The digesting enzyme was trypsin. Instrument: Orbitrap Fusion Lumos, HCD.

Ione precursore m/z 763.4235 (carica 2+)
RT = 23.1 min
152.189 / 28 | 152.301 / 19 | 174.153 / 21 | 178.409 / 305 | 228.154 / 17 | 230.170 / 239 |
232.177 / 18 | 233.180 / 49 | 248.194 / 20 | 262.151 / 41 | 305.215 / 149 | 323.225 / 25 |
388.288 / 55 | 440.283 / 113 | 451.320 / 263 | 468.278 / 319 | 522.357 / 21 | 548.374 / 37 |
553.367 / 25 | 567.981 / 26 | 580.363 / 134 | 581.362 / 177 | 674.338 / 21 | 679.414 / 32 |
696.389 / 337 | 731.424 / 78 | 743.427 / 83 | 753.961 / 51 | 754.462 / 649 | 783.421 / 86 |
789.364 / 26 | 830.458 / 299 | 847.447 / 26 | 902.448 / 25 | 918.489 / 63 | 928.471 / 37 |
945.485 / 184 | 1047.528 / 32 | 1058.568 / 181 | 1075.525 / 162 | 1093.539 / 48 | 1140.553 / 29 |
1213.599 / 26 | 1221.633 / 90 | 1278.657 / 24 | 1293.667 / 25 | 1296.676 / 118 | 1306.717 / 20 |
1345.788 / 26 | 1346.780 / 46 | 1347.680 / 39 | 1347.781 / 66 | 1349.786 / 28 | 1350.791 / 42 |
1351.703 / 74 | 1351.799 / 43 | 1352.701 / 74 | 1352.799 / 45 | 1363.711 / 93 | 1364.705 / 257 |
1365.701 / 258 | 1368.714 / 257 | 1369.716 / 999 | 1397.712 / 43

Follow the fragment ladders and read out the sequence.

The precursor ion at m/z 763.4235 carries charge 2+, so its neutral mass is 1524.832 Da.

y ions, from the C-terminus, starting at water plus a proton (19.018):
y1 451.320: +432.302 = K(+304.21)
y2 580.363: +129.043 = E
y3 743.427: +163.064 = Y
y4 830.458: +87.031 = S
y5 945.485: +115.027 = D
y6 1058.568: +113.083 = L/I
Final y -> MH+: 467.27 = Y with the terminal +304.21

With a proton (1.007) as the starting point, the b ladder from the N-terminus reads:
b1 468.278: +467.271 = Y with the terminal +304.21
b2 581.362: +113.084 = L/I
b3 696.389: +115.027 = D
b4 783.421: +87.032 = S
b6 1075.525: +292.104 = maybe E + Y; order not shown
Subtracting water and the last b ion from MH+: 432.30 = K(+304.21)

The match is the peptide (tmtpro)-YIDSYEK(tmtpro). Its calculated mass is 1524.832 Da. The steps do not tell L from I, so the letters chosen there are not shown by the ladders.

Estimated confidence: very high, 99%
Fragment ions: 451.320 y1 | 580.363 y2 | 743.427 y3 | 830.458 y4 | 945.485 y5 | 1058.568 y6 | 468.278 b1 | 581.362 b2 | 696.389 b3 | 783.421 b4 | 1075.525 b6 | 928.471 b5-H2O | 440.283 a1 | 553.367 a2 | 1047.528 a6 | 305.215 tag ion